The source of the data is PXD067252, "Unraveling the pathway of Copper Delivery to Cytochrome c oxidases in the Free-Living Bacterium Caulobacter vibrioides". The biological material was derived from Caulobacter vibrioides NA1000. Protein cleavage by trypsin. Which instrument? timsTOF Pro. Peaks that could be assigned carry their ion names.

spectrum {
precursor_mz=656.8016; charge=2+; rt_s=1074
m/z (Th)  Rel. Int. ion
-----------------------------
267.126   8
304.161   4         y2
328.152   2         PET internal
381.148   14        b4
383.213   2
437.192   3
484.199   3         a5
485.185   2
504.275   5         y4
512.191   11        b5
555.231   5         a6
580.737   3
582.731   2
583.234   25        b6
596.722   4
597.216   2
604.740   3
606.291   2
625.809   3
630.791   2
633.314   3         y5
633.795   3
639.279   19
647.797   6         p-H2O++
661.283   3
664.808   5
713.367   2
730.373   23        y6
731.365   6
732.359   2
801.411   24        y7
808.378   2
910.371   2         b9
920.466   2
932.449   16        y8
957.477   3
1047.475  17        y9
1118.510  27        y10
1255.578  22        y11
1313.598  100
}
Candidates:
* GHADMAPETVER 0.99
Mods: none; Error: +0.7 ppm; Matched intensity: 53%; Bonds covered: 10 of 11; Protein: PurR-family transcriptional regulator (CCNA_00609, A0A0H3C549); Order taken from the database: E11-R12